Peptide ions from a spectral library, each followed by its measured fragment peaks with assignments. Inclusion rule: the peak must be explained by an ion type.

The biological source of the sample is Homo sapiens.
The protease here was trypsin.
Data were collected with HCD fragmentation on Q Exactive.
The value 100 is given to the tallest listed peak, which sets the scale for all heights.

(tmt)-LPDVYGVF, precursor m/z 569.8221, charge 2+
1. x=120.08 y=63 = immonium F
2. x=136.08 y=100 = immonium Y
3. x=157.10 y=5 = int(GV)
4. x=166.09 y=26 = y1
5. x=213.09 y=6 = int(PD)
6. x=221.09 y=5 = int(YG)
7. x=230.17 y=42 = intact tag
8. x=265.15 y=2 = y2
9. x=312.16 y=5 = int(PDV)
10. x=315.26 y=16 = a1
11. x=343.26 y=53 = b1
12. x=555.34 y=91 = b3
13. x=626.41 y=6 = a4
14. x=654.40 y=76 = b4
15. x=817.47 y=21 = b5
16. x=874.49 y=48 = b6
Probability: 0.98